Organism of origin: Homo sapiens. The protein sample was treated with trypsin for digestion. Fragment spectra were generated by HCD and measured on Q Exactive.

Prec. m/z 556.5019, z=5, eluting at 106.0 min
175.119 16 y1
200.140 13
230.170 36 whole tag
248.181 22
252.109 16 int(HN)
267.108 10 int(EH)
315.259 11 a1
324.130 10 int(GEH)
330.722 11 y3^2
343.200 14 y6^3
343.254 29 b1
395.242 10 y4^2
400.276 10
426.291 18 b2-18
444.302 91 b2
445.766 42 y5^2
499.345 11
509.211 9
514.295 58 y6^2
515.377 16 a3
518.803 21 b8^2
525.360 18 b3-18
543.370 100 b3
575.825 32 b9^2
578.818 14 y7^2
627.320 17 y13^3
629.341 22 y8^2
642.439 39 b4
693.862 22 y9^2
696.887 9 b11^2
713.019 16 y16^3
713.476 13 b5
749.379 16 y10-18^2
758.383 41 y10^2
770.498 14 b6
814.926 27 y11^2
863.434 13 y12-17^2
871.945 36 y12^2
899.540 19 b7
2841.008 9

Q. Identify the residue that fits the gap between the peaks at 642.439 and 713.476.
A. For a gap of 71.037, the match is alanine (A), with residue mass 71.037.

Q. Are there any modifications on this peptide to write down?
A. Affirmative: a TMT 6/10/11-plex tag on the N-terminus and a TMT 6/10/11-plex tag on K19.

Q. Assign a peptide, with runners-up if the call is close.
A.
#1 (+229.16)-ITVVAGEHNIEETEHTEQK(+229.16)R (firm)

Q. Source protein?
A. Coagulation factor IX (F9, P00740), residues 275 to 294.

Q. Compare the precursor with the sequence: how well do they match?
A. The m/z calculates to 556.5015, so the error is +0.6 ppm.